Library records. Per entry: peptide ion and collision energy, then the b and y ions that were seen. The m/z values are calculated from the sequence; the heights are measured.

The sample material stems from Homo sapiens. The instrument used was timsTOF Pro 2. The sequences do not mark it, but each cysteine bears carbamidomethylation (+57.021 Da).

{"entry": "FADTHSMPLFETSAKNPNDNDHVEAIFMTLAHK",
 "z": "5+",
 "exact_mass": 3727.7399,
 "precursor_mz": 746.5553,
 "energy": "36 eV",
 "moz": [284.1717,285.1739,350.6942,355.2088,444.1895,468.2929,569.3406,572.2463,574.2657,659.2784,700.3810,790.3188,847.4495,889.4143,976.4702,1000.4557,1031.5707,1033.4917,1052.4757,1147.5240,1167.0106,1227.0975,1276.5667,1377.6144,1385.1141,1464.6464],
 "abundance": [109,473,291,1000,200,418,618,255,309,591,500,627,118,518,427,464,736,455,91,91,618,109,209,282,91,373],
 "label": ["y2+","y5++","y6++","y3+","b8++","y4+","y5+","b5+","b10++","b6+","y6+","b7+","y7+","b16++","y17++","b9+","y9+","y18++","b19++","b10+","b21++","y22++","b11+","b12+","b25++","b13+"]}

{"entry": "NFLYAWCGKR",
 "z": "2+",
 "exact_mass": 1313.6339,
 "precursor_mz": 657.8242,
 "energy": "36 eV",
 "moz": [262.1186,360.2354,375.2027,520.2661,538.2660,609.3031,706.3453,777.3824,940.4458,955.4131,1053.5299],
 "abundance": [554,707,1000,605,318,153,605,675,866,204,962],
 "label": ["b2+","y3+","b3+","y4+","b4+","b5+","y5+","y6+","y7+","b7+","y8+"]}

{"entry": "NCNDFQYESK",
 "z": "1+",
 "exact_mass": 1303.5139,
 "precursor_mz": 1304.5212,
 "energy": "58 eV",
 "moz": [504.1507,526.2507,651.2191,654.3093,779.2777,801.3777,942.3411,1071.3837,1190.4783],
 "abundance": [304,609,783,391,145,145,159,855,1000],
 "label": ["b4+","y4+","b5+","y5+","b6+","y6+","b7+","b8+","y9+"]}

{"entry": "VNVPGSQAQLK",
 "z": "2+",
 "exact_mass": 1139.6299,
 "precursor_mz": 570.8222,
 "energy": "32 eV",
 "moz": [214.1186,313.1870,388.2554,459.2926,674.3832,682.3519,731.4046,753.3890,828.4574,927.5258],
 "abundance": [275,121,1000,583,275,978,428,824,791,583],
 "label": ["b2+","b3+","y3+","y4+","y6+","b7+","y7+","b8+","y8+","y9+"]}

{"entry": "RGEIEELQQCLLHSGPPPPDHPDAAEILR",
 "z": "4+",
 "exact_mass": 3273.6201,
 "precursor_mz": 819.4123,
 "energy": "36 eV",
 "moz": [343.1725,401.2871,442.7455,456.2565,511.2749,530.3297,542.2751,585.2991,601.3668,617.3148,622.2904,665.8411,672.4039,678.8325,714.3417,714.3675,762.8939,787.4308,791.4046,803.9039,827.4258,834.9207,847.4200,875.9307,884.4836,903.4501,924.4571,955.4843,959.9921,1021.5425,1083.5430,1127.5497,1136.5695,1160.5787,1196.0791,1224.6080,1233.6222,1243.5736,1330.6750,1469.7417],
 "abundance": [424,176,688,320,344,216,792,336,112,296,728,456,264,448,176,1000,704,232,120,392,192,240,384,208,344,240,560,256,192,232,400,320,80,488,320,232,80,88,224,320],
 "label": ["b3+","y3+","y8++","b4+","y9++","y4+","b9++","b5+","y5+","y11++","b10++","y12++","y6+","b11++","b6+","y13++","y14++","y7+","y15++","b13++","b7+","y16++","b14++","b15++","y8+","y17++","b16++","b8+","y18++","y9+","b9+","b20++","y10+","y21++","b21++","y22++","y11+","b10+","y12+","b12+"]}

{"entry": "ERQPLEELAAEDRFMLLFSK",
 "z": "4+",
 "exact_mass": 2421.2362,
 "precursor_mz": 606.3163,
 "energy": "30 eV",
 "moz": [256.1348,286.1510,381.2133,414.2096,494.2973,521.2993,578.8128,624.3464,643.3341,678.8527,714.3712,738.4219,753.3890,770.9133,835.4346,882.4316,964.9803,995.5156,1427.7351],
 "abundance": [500,450,1000,688,663,500,462,150,488,137,575,125,650,962,862,137,612,638,500],
 "label": ["b4++","b2+","y3+","b3+","y4+","y8++","y9++","b5+","y10++","y11++","y12++","y6+","b6+","y13++","y14++","b7+","b16++","b8+","y12+"]}

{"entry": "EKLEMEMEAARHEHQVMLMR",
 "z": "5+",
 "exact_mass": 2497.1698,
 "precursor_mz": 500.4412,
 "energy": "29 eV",
 "moz": [371.2289,419.2435,457.7386,500.2715,522.2599,546.2410,550.2840,631.3120,649.3524,739.8770,777.4109,804.3983,869.9185,914.4699,934.4398],
 "abundance": [92,156,339,385,504,1000,771,449,440,587,248,743,422,422,486],
 "label": ["b3+","y3+","y7++","b4+","y8++","b9++","y4+","b5+","y5+","y12++","y6+","y13++","y14++","y7+","y15++"]}